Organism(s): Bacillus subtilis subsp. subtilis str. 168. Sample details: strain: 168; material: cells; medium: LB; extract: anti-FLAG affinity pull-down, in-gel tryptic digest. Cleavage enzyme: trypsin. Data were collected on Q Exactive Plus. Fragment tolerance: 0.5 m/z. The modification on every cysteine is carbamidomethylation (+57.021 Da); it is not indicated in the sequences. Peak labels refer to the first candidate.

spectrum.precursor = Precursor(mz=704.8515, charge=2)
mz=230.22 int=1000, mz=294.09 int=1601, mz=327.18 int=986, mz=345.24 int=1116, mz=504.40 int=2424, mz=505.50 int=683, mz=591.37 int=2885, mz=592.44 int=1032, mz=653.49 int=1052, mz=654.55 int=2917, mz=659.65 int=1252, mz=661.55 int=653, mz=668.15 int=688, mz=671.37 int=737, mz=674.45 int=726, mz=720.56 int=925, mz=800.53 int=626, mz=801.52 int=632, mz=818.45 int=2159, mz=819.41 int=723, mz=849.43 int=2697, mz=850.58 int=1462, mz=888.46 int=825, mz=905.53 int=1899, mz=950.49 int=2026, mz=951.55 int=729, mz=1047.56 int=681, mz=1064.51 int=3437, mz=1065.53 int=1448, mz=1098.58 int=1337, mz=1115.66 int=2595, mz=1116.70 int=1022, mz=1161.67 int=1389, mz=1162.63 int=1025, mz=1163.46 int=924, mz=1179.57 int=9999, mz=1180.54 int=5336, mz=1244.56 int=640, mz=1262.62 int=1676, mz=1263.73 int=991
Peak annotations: 1179.57 [y10]; 1180.54 [y10 M+1]; 1064.51 [y9]; 654.55 [y11^2]; 591.37 [y5]; 849.43 [y7]; 1115.66 [b10]; 504.40 [y4]; 818.45 [b7]; 950.49 [y8]; 905.53 [b8]; 1262.62 [b11]; 294.09 [y2]; 850.58 [y7 M+1]; 1065.53 [y9 M+1]; 1098.58 [b10-NH3]; 345.24 [b3]; 592.44 [y5 M+1]; 1116.70 [b10 M+1]; 230.22 [b2]; 1263.73 [b11 M+1]; 327.18 [b3-H2O]; 720.56 [y6]; 888.46 [b8-NH3]; 671.37 [b6-H2O]; 951.55 [y8 M+1]; 819.41 [b7 M+1]; 505.50 [y4 M+1]; 1047.56 [y9-NH3]; 1244.56 [b11-H2O]; 801.52 [b7-NH3]; 800.53 [b7-H2O]
Likeliest peptide: TKDNTEESPIFK (secure)
Formula: C61H97N15O23; Intensity explained: 88%; Bonds covered: 10 of 11; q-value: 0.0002; Order not fixed by the main ion series: P9-I10